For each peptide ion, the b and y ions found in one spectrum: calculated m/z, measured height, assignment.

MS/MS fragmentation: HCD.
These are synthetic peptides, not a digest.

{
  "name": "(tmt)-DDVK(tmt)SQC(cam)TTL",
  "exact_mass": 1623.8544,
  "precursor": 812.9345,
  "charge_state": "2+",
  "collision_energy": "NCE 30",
  "mz_array": [233.150, 345.197, 460.224, 494.228, 502.295, 559.292, 566.324, 646.339, 696.863, 747.387, 916.550, 1003.582, 1066.576, 1131.641, 1165.645, 1280.672],
  "intensity_array": [5.00, 37.99, 72.02, 5.00, 16.00, 13.00, 49.00, 75.98, 100.00, 93.02, 9.00, 3.00, 14.00, 6.00, 30.00, 20.00],
  "label": ["y2", "b1", "b2", "y4", "b5 2+", "b3", "b6 2+", "b7 2+", "b8 2+", "b9 2+", "b4", "b5", "y7", "b6", "y8", "y9"]
}

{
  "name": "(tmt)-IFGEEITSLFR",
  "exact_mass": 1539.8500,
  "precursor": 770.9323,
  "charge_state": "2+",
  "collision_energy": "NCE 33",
  "mz_array": [175.119, 322.187, 343.254, 435.271, 490.323, 522.303, 547.344, 623.351, 676.387, 736.435, 805.429, 865.478, 918.513, 994.520, 1019.561, 1051.542, 1106.593, 1198.610, 1219.677, 1366.746],
  "intensity_array": [50.00, 9.00, 100.00, 5.00, 29.00, 8.00, 8.00, 9.00, 23.00, 25.00, 48.00, 18.01, 17.00, 5.00, 11.00, 28.00, 13.00, 75.00, 7.00, 9.00],
  "label": ["y1", "y2", "b1", "y3", "b2", "y4", "b3", "y5", "b4", "y6", "b5", "y7", "b6", "y8", "b7", "y9", "b8", "y10", "b9", "b10"]
}

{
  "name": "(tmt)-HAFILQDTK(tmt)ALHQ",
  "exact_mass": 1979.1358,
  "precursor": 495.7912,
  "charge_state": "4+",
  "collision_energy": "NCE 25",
  "mz_array": [147.076, 219.637, 284.135, 293.171, 349.713, 367.229, 390.554, 397.219, 406.255, 413.261, 428.249, 438.266, 463.785, 465.943, 468.257, 470.284, 504.969, 514.966, 521.298, 527.798, 528.648, 566.343, 585.335, 612.029, 641.869, 698.419, 771.946, 792.469, 811.503, 849.011, 1041.589],
  "intensity_array": [7.00, 4.00, 10.00, 23.00, 31.01, 6.00, 2.00, 1.00, 7.00, 1.00, 12.00, 18.01, 11.00, 3.00, 3.00, 6.00, 2.00, 1.00, 34.01, 4.00, 6.00, 1.00, 100.00, 8.00, 85.99, 48.00, 2.00, 1.00, 5.00, 1.00, 1.00],
  "label": ["y1", "b2 2+", "y2", "b3 2+", "b4 2+", "b1", "y8 3+", "y3", "b5 2+", "y5 2+", "y9 3+", "b2", "y6 2+", "y10 3+", "y4", "b6 2+", "b9 3+", "y11 3+", "y7 2+", "b7 2+", "b10 3+", "b11 3+", "b3", "b12 3+", "y9 2+", "b4", "y11 2+", "b10 2+", "b5", "b11 2+", "y7"]
}

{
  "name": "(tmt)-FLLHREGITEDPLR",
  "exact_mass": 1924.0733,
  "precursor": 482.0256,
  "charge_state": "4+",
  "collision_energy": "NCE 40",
  "mz_array": [175.119, 193.132, 288.203, 299.527, 342.541, 361.548, 370.736, 377.239, 385.256, 448.787, 490.323, 500.283, 513.308, 541.819, 593.315, 598.361, 603.407, 629.325, 648.885, 713.406, 730.373, 740.466, 770.920, 1082.631],
  "intensity_array": [43.99, 13.00, 17.00, 2.00, 2.00, 8.00, 2.00, 29.00, 100.00, 7.00, 30.00, 10.00, 9.00, 42.99, 2.00, 10.00, 17.00, 7.00, 2.00, 2.00, 3.00, 4.00, 2.00, 1.00],
  "label": ["y1", "y3 2+", "y2", "b5 3+", "b6 3+", "b7 3+", "b4 2+", "b1", "y3", "b5 2+", "b2", "y4", "b6 2+", "b7 2+", "y10 2+", "b8 2+", "b3", "y5", "b9 2+", "b10 2+", "y6", "b4", "b11 2+", "b7"]
}

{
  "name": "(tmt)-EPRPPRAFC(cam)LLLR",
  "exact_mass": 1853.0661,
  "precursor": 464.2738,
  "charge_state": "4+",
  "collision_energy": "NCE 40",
  "mz_array": [175.119, 288.203, 306.687, 355.213, 359.213, 394.231, 401.287, 446.757, 447.575, 456.266, 485.269, 499.294, 514.371, 517.309, 522.964, 524.808, 573.334, 590.843, 621.861, 674.402, 727.400, 821.470, 892.507],
  "intensity_array": [100.00, 17.00, 12.00, 3.00, 75.00, 3.00, 26.00, 2.00, 9.00, 2.00, 2.00, 38.99, 16.00, 3.00, 2.00, 3.00, 13.00, 11.00, 48.00, 17.00, 3.00, 6.00, 12.00],
  "label": ["y1", "y2", "b3 2+", "b4 2+", "b1", "b8 3+", "y3", "y7 2+", "b9 3+", "b2", "b10 3+", "y12 3+", "y4", "b7 2+", "b11 3+", "y8 2+", "y9 2+", "b8 2+", "y10 2+", "y5", "b10 2+", "y6", "y7"]
}

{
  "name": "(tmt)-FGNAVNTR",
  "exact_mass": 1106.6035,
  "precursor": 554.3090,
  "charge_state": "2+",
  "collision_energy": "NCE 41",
  "mz_array": [175.119, 276.167, 377.239, 390.210, 434.260, 489.278, 548.303, 560.315, 619.340, 674.358, 718.409, 731.379, 832.451],
  "intensity_array": [93.02, 17.00, 12.00, 6.00, 10.00, 7.00, 70.02, 10.00, 100.00, 6.00, 34.01, 36.01, 21.00],
  "label": ["y1", "y2", "b1", "y3", "b2", "y4", "b3", "y5", "b4", "y6", "b5", "y7", "b6"]
}

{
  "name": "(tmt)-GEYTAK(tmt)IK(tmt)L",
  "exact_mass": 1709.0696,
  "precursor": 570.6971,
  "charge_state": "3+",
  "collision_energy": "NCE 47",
  "mz_array": [287.192, 416.234, 480.355, 489.360, 515.873, 554.824, 566.397, 579.298, 602.444, 611.366, 647.929, 680.345, 712.450, 751.382],
  "intensity_array": [35.01, 100.00, 4.00, 73.00, 7.00, 33.01, 4.00, 46.00, 35.01, 7.00, 5.00, 56.01, 9.00, 47.00],
  "label": ["b1", "b2", "y4 2+", "y2", "y5 2+", "b6 2+", "y6 2+", "b3", "y3", "b7 2+", "y7 2+", "b4", "y8 2+", "b5"]
}

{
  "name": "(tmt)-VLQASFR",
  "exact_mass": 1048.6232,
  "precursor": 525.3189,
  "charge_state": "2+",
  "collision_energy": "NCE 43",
  "mz_array": [175.119, 322.187, 329.239, 409.219, 442.323, 480.257, 570.381, 608.315, 641.418, 721.399, 728.450],
  "intensity_array": [100.00, 13.00, 77.98, 8.00, 58.98, 14.00, 64.01, 11.00, 31.01, 25.00, 20.00],
  "label": ["y1", "y2", "b1", "y3", "b2", "y4", "b3", "y5", "b4", "y6", "b5"]
}

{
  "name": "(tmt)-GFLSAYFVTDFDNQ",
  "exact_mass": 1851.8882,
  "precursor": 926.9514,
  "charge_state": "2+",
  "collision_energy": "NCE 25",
  "mz_array": [147.076, 261.119, 376.146, 547.344, 634.376, 705.413, 868.477, 1015.545, 1114.613, 1215.661, 1330.688, 1477.756, 1592.783],
  "intensity_array": [27.00, 35.01, 18.99, 11.00, 15.00, 37.01, 87.99, 93.99, 100.00, 38.99, 43.99, 25.00, 21.00],
  "label": ["y1", "y2", "y3", "b3", "b4", "b5", "b6", "b7", "b8", "b9", "b10", "b11", "b12"]
}

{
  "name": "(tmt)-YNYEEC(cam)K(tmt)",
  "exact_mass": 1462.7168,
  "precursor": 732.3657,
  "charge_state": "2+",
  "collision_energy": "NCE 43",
  "mz_array": [376.276, 393.234, 507.276, 536.306, 665.349, 670.340, 794.392, 799.382, 928.425, 957.455, 1071.498, 1088.456],
  "intensity_array": [66.02, 97.02, 100.00, 75.98, 43.99, 35.01, 30.00, 50.98, 28.00, 17.00, 21.00, 7.00],
  "label": ["y1", "b1", "b2", "y2", "y3", "b3", "y4", "b4", "b5", "y5", "y6", "b6"]
}

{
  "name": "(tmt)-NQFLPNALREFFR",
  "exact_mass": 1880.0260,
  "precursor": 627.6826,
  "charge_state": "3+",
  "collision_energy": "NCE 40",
  "mz_array": [175.119, 322.187, 344.213, 377.703, 469.256, 469.764, 472.272, 575.312, 598.298, 619.340, 631.854, 642.375, 705.388, 706.896, 732.424, 754.399, 769.417, 780.430, 853.964, 943.520, 1014.557, 1052.564, 1127.641, 1149.616, 1262.700],
  "intensity_array": [52.98, 5.00, 22.00, 2.00, 18.01, 4.00, 100.00, 15.00, 14.00, 75.98, 7.00, 5.00, 7.00, 5.00, 40.99, 2.00, 7.00, 6.00, 9.00, 5.00, 3.00, 2.00, 2.00, 12.00, 2.00],
  "label": ["y1", "y2", "b1", "y5 2+", "y3", "y7 2+", "b2", "y9 2+", "y4", "b3", "y10 2+", "b9 2+", "y11 2+", "b10 2+", "b4", "y5", "y12 2+", "b11 2+", "b12 2+", "b6", "b7", "y8", "b8", "y9", "y10"]
}

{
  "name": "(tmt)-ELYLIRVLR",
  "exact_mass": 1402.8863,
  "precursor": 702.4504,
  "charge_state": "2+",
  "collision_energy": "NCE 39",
  "mz_array": [175.119, 288.203, 359.213, 387.271, 472.297, 509.318, 523.348, 543.373, 558.853, 615.395, 635.360, 748.444, 769.541, 861.528, 932.604, 1017.629, 1045.688, 1116.698],
  "intensity_array": [93.02, 11.63, 97.66, 20.94, 76.76, 44.19, 16.28, 4.65, 6.98, 6.98, 100.00, 100.00, 2.33, 37.21, 6.98, 11.63, 13.95, 4.65],
  "label": ["y1", "y2", "b1", "y3", "b2", "b6 2+", "y8 2+", "y4", "b7 2+", "b8 2+", "b3", "b4", "y6", "b5", "y7", "b6", "y8", "b7"]
}

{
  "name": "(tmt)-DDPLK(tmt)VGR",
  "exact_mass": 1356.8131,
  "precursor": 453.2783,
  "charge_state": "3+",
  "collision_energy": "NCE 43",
  "mz_array": [175.119, 232.140, 331.209, 344.737, 345.197, 401.279, 449.805, 460.224, 507.319, 514.313, 557.277, 670.361, 801.551, 898.604],
  "intensity_array": [34.01, 11.00, 11.00, 2.00, 40.99, 2.00, 34.01, 100.00, 1.00, 7.00, 13.00, 8.00, 2.00, 1.00],
  "label": ["y1", "y2", "y3", "y4 2+", "b1", "y5 2+", "y6 2+", "b2", "y7 2+", "b5 2+", "b3", "b4", "y5", "y6"]
}

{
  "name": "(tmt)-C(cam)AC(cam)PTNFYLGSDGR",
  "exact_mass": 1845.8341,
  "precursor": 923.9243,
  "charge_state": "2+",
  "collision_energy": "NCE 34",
  "mz_array": [175.119, 232.140, 347.167, 390.201, 461.238, 491.221, 604.305, 621.269, 767.368, 819.369, 914.437, 933.412, 1028.480, 1080.480, 1226.580, 1243.544, 1356.628, 1386.611, 1457.648, 1615.708],
  "intensity_array": [22.00, 100.00, 2.00, 43.99, 25.00, 12.00, 8.00, 48.00, 9.00, 9.00, 12.00, 17.00, 3.00, 13.00, 24.00, 9.00, 3.00, 7.00, 7.00, 5.00],
  "label": ["y1", "y2", "y3", "b1", "b2", "y5", "y6", "b3", "y7", "b5", "y8", "b6", "y9", "b7", "y11", "b8", "b9", "y12", "y13", "b12"]
}